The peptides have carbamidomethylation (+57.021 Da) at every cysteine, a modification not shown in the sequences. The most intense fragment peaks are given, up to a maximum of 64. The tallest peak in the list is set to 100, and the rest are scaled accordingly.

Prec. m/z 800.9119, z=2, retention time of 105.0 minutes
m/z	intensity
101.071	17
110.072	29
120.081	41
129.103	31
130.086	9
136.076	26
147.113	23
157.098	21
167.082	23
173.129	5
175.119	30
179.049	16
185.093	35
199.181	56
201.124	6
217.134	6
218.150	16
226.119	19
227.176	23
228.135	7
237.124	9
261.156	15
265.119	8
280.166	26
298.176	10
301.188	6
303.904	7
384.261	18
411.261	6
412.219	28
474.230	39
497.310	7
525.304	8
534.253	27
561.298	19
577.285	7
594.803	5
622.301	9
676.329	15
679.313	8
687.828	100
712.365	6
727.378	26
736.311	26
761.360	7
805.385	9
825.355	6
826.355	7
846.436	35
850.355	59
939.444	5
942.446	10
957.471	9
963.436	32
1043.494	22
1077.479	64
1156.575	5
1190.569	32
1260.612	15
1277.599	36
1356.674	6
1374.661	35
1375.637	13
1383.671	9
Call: LIPSININSDSGENK
Probability: 99%
Molecular formula: C67H113N19O26
Monoisotopic mass: 1599.8104 Da
Precursor mass error: -0.7 ppm
Intensity explained: 58%
Bonds covered: 10 of 14
Source protein: STE20-like serine/threonine-protein kinase (SLK, Q9H2G2)
Protein positions: 709-723
Organism: Homo sapiens
Observed mass: 1599.809 Da
Fragment matches:
y1	147.113
y2	261.156
y5	534.253
y7	736.311
y8	850.355
y9	963.436
y10	1077.479
y11	1190.569
y12	1277.599
y13	1374.661
y13²⁺	687.828
b2	227.176
b4	411.261
y1-H2O	129.103
y1-NH3	130.086
y13-NH3²⁺	679.313
a2	199.181
int PS-CO	157.098
int PS-H2O	167.082
int SI-CO	173.129
int PS	185.093
int SI	201.124
int IN	228.135
int IPS-H2O	280.166
int IPS	298.176
int PSIN	412.219
int PSINI	525.304

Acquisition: Species sampled: Homo sapiens. Sample details: material: stimulated saliva; extract: LysC and trypsin digest; method: nano-LC C18 reversed phase, Q Exactive HF, top12 DDA HCD. Spectra were acquired by HCD fragmentation.